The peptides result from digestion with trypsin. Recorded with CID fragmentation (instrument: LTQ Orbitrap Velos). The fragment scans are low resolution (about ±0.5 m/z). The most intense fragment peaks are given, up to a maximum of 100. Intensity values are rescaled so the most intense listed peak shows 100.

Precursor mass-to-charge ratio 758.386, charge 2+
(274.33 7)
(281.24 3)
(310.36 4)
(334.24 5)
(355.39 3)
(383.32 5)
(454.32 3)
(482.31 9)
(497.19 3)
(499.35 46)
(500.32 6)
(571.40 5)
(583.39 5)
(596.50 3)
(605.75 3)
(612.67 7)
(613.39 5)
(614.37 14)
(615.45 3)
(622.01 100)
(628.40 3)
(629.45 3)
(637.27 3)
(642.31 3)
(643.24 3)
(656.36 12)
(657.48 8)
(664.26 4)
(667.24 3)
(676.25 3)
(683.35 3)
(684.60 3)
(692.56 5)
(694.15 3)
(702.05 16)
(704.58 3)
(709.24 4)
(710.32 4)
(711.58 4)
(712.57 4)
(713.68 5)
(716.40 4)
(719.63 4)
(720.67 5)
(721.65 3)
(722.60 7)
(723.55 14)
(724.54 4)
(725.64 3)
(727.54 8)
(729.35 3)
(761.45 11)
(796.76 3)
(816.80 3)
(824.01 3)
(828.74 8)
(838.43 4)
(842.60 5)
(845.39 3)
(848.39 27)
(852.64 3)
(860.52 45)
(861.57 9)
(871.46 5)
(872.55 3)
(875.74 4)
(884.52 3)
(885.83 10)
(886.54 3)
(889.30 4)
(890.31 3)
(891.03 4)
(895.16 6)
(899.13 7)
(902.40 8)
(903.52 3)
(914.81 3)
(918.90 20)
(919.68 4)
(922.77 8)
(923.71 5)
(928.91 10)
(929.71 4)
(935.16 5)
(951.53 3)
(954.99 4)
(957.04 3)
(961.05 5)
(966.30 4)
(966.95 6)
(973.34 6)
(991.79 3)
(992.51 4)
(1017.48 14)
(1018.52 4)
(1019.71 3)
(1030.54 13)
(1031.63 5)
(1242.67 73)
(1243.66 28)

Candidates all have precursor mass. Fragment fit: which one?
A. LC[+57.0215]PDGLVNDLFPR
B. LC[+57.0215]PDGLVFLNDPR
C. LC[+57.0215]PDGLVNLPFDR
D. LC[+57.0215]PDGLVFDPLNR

Answer: D (LC[+57.0215]PDGLVFDPLNR). In terms of matched b and y ions, the counts are 9 for A, 11 for B, 9 for C and 13 for D.

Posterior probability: 99%
Annotation:
| m/z | ion |
|---|---|
| 499.35 | y4 |
| 614.37 | y5 |
| 761.45 | y6 |
| 860.52 | y7 |
| 1030.54 | y9 |
| 1242.67 | y11 |
| 622.01 | y11^2+ |
| 702.05 | y12^2+ |
| 656.36 | b6 |
| 902.40 | b8 |
| 1017.48 | b9 |
| 482.31 | y4-17 |
| 884.52 | b8-18 |
| 500.32 | y4 isotope |
| 615.45 | y5 isotope |
| 861.57 | y7 isotope |
| 903.52 | b8 isotope |
| 1018.52 | b9 isotope |
| 1031.63 | y9 isotope |
| 1243.66 | y11 isotope |